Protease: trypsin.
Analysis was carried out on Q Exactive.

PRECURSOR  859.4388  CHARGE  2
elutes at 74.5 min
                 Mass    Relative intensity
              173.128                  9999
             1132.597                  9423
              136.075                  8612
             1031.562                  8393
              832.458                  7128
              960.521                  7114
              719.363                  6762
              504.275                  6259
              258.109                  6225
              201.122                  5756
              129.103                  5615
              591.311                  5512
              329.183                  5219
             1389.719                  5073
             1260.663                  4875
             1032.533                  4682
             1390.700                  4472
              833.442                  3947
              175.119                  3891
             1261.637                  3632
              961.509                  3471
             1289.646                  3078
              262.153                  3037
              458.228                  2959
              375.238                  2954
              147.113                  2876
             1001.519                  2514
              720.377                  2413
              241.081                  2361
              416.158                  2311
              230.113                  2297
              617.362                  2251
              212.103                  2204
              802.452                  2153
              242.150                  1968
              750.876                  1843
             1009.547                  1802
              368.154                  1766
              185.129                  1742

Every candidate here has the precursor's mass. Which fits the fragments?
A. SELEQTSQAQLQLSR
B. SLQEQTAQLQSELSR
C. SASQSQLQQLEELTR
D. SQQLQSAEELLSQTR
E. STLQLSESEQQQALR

Answer: B (SLQEQTAQLQSELSR).

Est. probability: 99%
Fragment ions:
- a2, 173.128
- y1, 175.119
- b2, 201.122
- QT-H2O internal, 212.103
- QT internal, 230.113
- LQ internal, 242.150
- QE internal, 258.109
- y2, 262.153
- b3, 329.183
- y3, 375.238
- b4, 458.228
- y4, 504.275
- y5, 591.311
- y6, 719.363
- y13-NH3^2, 750.876
- y7, 832.458
- y8, 960.521
- y9, 1031.562
- y10, 1132.597
- y11, 1260.663
- y12, 1389.719